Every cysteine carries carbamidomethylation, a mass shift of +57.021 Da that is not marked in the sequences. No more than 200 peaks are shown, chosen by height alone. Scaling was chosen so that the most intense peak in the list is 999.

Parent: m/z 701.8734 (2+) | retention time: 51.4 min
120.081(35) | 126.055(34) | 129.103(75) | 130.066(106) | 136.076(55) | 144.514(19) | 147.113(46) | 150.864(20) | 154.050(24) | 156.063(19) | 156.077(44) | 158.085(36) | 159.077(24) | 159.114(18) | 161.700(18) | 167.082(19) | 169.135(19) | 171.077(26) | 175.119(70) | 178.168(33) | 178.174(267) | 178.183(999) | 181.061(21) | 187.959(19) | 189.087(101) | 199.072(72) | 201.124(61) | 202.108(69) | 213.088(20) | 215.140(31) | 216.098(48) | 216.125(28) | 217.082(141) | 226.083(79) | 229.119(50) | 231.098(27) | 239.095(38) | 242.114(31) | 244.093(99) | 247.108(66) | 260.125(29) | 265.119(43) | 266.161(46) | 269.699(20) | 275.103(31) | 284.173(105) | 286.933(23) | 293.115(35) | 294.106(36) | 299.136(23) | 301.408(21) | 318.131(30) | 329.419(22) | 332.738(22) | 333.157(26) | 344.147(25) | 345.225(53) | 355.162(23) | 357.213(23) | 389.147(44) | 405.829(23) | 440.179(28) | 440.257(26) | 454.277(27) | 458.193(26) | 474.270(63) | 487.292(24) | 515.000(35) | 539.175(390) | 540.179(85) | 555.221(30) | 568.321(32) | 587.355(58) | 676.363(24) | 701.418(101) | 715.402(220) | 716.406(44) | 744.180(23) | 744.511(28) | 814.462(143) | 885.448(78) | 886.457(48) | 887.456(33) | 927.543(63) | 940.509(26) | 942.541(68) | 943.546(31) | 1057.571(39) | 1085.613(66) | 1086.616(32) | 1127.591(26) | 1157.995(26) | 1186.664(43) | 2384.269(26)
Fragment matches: 120.081 immonium F, 129.103 y1-H2O, 147.113 y1, 189.087 a2, 199.072 b2-H2O, 217.082 b2, 242.114 int TGT-H2O, 260.125 int TGT, 266.161 y2-H2O, 284.173 y2, 318.131 b3, 333.157 int FNA, 454.277 y4, 458.193 b5-H2O, 474.270 int LVFN, 568.321 y5, 814.462 y7, 927.543 y8, 1085.613 y10, 1086.616 y10+i, 1186.664 y11
Leading candidate: SETGTLVFNAVHK
Assignment confidence: secure, 99%
Other contenders: none in contention
Mods: none
Calculated mass: 1401.7252 Da
Precursor mass error: +5.0 ppm
Intensity explained: 22%
Bond coverage: 8 of 12
Source protein: Junctional adhesion molecule C (Jam3, Q9D8B7)
Measured neutral mass: 1401.732 Da
Specificity: one end was not made by the enzyme

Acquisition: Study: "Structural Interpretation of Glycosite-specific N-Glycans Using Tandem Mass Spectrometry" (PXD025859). Sample conditions: organism: Mus musculus; material: brain; treatment: fucosidase. The protease here was trypsin. Instrument: Orbitrap Fusion Lumos; fragmentation: HCD.